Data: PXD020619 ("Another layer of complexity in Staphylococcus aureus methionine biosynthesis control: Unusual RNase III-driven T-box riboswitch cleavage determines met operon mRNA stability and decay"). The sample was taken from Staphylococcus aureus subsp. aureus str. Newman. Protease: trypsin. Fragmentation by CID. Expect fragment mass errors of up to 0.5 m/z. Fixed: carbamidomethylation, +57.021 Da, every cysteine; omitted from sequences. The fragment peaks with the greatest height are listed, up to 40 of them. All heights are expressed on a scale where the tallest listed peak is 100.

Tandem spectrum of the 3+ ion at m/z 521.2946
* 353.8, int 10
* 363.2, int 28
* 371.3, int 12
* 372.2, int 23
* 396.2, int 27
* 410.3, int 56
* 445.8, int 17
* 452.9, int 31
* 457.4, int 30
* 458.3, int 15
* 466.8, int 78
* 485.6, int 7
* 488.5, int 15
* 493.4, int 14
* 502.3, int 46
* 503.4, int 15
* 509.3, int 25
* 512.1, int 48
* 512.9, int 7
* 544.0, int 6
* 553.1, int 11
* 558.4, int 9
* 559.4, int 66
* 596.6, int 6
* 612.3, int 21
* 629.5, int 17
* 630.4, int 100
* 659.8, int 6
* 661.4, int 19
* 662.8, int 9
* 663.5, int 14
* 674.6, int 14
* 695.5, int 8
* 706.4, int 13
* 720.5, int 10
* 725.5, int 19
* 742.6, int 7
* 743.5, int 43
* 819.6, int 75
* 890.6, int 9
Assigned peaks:
- y3, 371.3
- y7^2, 372.2
- b8^2, 410.3
- y4, 458.3
- b9^2, 466.8
- b10-H2O^2, 493.4
- b10^2, 502.3
- b11-H2O^2, 544.0
- b11^2, 553.1
- y5, 559.4
- b12^2, 596.6
- y6, 630.4
- b6, 663.5
- y13^2, 674.6
- b14-H2O^2, 695.5
- b7, 720.5
- y7, 743.5
- b8, 819.6
Peptide matches:
1. ITHLPTGVIATSSEK[+8.0142], probability 99%
Modified residues: a heavy SILAC label on K15 | Theoretical neutral mass: 1560.8603 Da | Precursor error: +1.1 ppm | Matched intensity: 61% | Protein: Peptide chain release factor 1 (prfA, A6QIW2) | Protein's organism: Staphylococcus aureus | Observed mass: 1560.862 Da